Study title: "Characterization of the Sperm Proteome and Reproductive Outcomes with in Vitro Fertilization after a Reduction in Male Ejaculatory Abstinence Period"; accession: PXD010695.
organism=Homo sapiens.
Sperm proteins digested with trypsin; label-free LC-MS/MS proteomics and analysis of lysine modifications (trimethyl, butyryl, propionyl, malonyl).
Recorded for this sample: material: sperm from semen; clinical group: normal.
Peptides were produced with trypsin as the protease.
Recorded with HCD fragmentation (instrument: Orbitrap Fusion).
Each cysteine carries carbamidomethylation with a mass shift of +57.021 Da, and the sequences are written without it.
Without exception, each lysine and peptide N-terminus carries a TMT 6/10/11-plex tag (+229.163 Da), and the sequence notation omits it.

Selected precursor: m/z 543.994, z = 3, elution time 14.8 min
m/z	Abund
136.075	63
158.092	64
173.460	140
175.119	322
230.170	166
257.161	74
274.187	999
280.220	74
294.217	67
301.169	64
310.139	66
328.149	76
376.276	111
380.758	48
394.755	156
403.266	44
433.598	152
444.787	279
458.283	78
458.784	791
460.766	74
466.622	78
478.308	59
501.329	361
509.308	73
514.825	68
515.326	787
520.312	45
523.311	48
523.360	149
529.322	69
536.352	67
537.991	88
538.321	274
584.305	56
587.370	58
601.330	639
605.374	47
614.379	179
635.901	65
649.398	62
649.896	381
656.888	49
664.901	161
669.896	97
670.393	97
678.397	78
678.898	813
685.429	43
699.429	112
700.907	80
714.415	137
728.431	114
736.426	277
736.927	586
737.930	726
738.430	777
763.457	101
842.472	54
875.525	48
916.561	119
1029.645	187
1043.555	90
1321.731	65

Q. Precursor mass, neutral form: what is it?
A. The expression (m/z − 1.00728) × 3 evaluates to 1628.960 Da.

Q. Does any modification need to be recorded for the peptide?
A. No, there is none to report.

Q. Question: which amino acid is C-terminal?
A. Arginine, written R.

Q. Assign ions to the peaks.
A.
274.19 y2
678.90 b8(2+)
458.78 b4(2+)
515.33 b5(2+)
601.33 y5
175.12 y1
538.32 precursor-NH3(3+)
1029.65 b5
614.38 b7(2+)
230.17 tag ion
394.76 b3(2+)
714.42 y6
916.56 b4
728.43 b9(2+)
670.39 b8-H2O(2+) iso1
669.90 b8-H2O(2+)
1043.56 y9
537.99 precursor-H2O(3+)
328.15 int. PTE
257.16 y2-NH3
294.22 b1(2+)
310.14 int. PTE-H2O
301.17 y5(2+)
158.09 y1-NH3
584.31 y5-NH3
842.47 y7
605.37 b7-H2O(2+)

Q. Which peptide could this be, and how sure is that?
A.
1. KSNQIPTEVR, 99%

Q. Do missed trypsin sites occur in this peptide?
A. 1 left uncut: after K1.

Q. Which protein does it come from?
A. FUN14 domain-containing protein 2 (FUNDC2, Q9BWH2), residues 150 to 159.

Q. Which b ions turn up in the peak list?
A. b1, b3, b4, b5, b7, b8 and b9.